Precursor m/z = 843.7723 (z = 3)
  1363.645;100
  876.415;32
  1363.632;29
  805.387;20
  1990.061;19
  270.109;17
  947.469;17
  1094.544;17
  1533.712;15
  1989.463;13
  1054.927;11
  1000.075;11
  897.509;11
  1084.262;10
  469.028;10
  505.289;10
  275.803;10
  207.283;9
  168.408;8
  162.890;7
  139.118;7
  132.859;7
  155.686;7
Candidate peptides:
1. LQTVLDNLVVAPGDFAAC(cam)LEEVR (prob. 0.90)
Elemental formula: C111H181N29O36S
Intensity explained: 40%
Residues whose order the peaks leave open: L1-L8, V10-A11, P12-D14, C18-R23
Interpreted peaks: 270.109 = int PGD, 805.387 = y(6), 876.415 = y(7), 897.509 = b(8), 947.469 = y(8), 1094.544 = y(9), 1363.632 = y(12), 1533.712 = y(14)

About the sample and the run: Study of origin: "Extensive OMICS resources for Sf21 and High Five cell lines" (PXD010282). Organisms in this study: Spodoptera frugiperda and Trichoplusia ni. Recorded for this sample: strain: High Five; material: cells; extract: tryptic peptides, high pH reversed-phase prefractionated; method: MaxQuant Andromeda peak list, HCD FTMS. Proteins were digested with trypsin. Processing: isotope clusters collapsed and converted to charge 1; other peaks left as measured.